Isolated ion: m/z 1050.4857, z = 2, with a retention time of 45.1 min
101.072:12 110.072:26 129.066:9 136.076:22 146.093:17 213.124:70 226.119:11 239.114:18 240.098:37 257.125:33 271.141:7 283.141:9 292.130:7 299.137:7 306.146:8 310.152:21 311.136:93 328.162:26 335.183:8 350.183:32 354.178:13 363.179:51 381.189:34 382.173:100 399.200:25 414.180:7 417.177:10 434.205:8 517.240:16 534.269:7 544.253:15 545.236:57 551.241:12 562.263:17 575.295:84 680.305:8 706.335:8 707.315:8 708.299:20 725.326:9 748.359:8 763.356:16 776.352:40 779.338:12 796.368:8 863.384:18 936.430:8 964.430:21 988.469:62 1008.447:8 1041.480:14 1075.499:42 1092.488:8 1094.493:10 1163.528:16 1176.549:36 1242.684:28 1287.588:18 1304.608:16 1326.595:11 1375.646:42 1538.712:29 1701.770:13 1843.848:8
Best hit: QQAAYYAQTSPQGMPQHPP (near certain)
Formula: C92H134N26O29S; From protein: Far upstream element-binding protein 1 (FUBP1, Q96AE4)
Assignments: {"101.072": "a1", "110.072": "imm(H)", "136.076": "imm(Y)", "213.124": "y2", "226.119": "int(PQ)", "239.114": "b2-H2O", "240.098": "b2-NH3", "257.125": "b2", "271.141": "int(QAA)", "283.141": "int(PQG)", "306.146": "int(AAY)", "310.152": "b3-H2O", "311.136": "b3-NH3", "328.162": "b3", "350.183": "y3", "363.179": "int(PQH)", "381.189": "b4-H2O", "382.173": "b4-NH3", "399.200": "b4", "414.180": "int(PQGM)", "434.205": "int(QAAY)", "534.269": "a5", "544.253": "b5-H2O", "545.236": "b5-NH3", "562.263": "b5", "575.295": "y5", "706.335": "y6", "707.315": "b6-H2O", "708.299": "b6-NH3", "725.326": "b6", "763.356": "y7", "779.338": "b7-NH3", "796.368": "b7", "988.469": "y9", "1008.447": "b9-NH3", "1041.480": "precursor-H2O++", "1075.499": "y10", "1094.493": "b10-H2O", "1176.549": "y11", "1287.588": "y12-NH3", "1304.608": "y12", "1375.646": "y13", "1538.712": "y14", "1701.770": "y15", "1843.848": "y17"}

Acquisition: The material is from Homo sapiens. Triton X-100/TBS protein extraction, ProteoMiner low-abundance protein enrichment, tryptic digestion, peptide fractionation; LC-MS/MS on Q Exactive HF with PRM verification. The sample: material: bladder tissue; method: LC-MS/MS, Q Exactive HF. The technique used to fragment the peptides was HCD.